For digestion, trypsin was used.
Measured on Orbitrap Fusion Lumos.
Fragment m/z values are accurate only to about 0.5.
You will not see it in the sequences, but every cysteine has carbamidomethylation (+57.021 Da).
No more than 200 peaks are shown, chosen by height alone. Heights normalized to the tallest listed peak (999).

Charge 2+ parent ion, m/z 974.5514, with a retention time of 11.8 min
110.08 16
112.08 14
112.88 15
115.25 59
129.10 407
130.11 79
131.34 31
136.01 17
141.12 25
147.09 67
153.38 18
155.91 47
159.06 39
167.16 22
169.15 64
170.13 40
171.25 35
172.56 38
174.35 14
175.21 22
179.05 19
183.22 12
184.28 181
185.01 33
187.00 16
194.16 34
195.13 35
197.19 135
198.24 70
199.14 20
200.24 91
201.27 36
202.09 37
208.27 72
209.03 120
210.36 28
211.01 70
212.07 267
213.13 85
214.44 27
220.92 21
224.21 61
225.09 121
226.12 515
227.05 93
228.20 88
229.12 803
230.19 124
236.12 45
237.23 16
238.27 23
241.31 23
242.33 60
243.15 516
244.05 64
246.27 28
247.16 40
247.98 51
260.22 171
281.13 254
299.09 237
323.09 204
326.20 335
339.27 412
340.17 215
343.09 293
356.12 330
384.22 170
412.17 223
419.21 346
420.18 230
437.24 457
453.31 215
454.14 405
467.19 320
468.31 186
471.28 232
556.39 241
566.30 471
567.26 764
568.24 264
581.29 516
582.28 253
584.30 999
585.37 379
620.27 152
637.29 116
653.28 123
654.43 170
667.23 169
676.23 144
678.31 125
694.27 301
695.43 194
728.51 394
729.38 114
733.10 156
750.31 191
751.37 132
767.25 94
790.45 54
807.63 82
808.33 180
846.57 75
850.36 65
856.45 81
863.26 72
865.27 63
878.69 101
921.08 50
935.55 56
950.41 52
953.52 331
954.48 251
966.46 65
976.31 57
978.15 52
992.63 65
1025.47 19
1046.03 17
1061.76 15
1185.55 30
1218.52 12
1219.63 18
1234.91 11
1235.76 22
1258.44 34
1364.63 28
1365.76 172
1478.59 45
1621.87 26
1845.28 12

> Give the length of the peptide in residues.
It has 17 residues.

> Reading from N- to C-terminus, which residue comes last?
Lysine, symbol K.

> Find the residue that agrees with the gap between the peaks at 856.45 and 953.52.
The interval measures 97.07 and matches proline (P), residue mass 97.05.

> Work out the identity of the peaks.
mz,ion
147.09,y1 +K
260.22,y2 +I
728.51,y6
856.45,y7 +Q
953.52,y8 +P
229.12,b2 +NN
343.09,b3 +N
471.28,b4 +K
584.30,b5 +L
129.10,y1-18
243.15,y2-17
935.55,y8-18
211.01,b2-18
212.07,b2-17
453.31,b4-18
454.14,b4-17
566.30,b5-18
567.26,b5-17
750.31,b7-18
556.39,a5
653.28,a6
568.24,b5-17 M+1
585.37,b5 M+1
729.38,y6 M+1
954.48,y8 M+1

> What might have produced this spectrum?
NNNKLPSNLPQLQNLIK, firm

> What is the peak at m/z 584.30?
The signal at m/z 584.30 is annotated b5: the first 5 residues (NNNKL), charge 1+.